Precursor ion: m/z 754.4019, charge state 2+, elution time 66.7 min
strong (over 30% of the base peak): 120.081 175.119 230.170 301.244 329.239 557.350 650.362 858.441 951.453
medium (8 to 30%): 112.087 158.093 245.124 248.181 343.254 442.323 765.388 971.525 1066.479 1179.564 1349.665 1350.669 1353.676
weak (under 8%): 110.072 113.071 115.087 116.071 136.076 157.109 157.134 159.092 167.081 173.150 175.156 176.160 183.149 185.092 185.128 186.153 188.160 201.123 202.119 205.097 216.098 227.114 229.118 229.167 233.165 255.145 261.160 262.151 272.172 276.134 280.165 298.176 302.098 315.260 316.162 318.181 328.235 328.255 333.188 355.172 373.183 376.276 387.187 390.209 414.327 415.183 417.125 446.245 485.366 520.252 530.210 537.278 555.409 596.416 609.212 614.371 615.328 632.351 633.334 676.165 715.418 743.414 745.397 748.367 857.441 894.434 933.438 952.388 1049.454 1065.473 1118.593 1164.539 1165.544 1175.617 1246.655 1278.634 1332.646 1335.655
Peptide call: [TMT6plex]-VIDGEDLFGASR
Certainty: secure, 99%
Formula: C63[13C]4H107N16[15N]O22 | Calculated mass: 1506.7881 Da | Precursor mass error: +0.8 ppm | Matched intensity: 76% | Cleavages seen: 11 of 11 | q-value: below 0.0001 | Measured neutral mass: 1506.789 Da
Labelled peaks: 112.087 imm(R-NH3), 120.081 imm(F), 157.109 y1-H2O, 158.093 y1-NH3, 175.119 y1, 201.123 int. ID-CO, 205.097 int. FG, 216.098 int. GAS, 229.118 int. ID, 230.170 cleaved tag, 233.165 int. LF-CO, 245.124 y2-NH3, 261.160 int. LF, 262.151 y2, 276.134 int. FGA, 301.244 a1, 302.098 int. DGE, 316.162 y3-NH3, 318.181 int. LFG, 329.239 b1, 333.188 y3, 373.183 y4-NH3, 390.209 y4, 414.327 a2, 415.183 int. IDGE, 417.125 int. DGED, 442.323 b2, 520.252 y5-NH3, 537.278 y5, 557.350 b3, 614.371 b4, 632.351 y6-H2O, 633.334 y6-NH3, 650.362 y6, 715.418 a5, 743.414 b5, 745.397 parent-H2O++, 748.367 y7-NH3, 765.388 y7, 858.441 b6, 894.434 y8, 933.438 y9-H2O, 951.453 y9, 971.525 b7, 1049.454 y10-NH3, 1066.479 y10, 1118.593 b8, 1175.617 b9, 1179.564 y11, 1246.655 b10

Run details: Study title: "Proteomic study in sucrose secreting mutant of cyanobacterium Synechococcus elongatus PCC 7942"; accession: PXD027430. Sampled organism(s): Synechococcus elongatus PCC 7942 = FACHB-805. Sample conditions: strain: PCC 7942. For digestion, trypsin was used. Analysis was carried out on Q Exactive HF.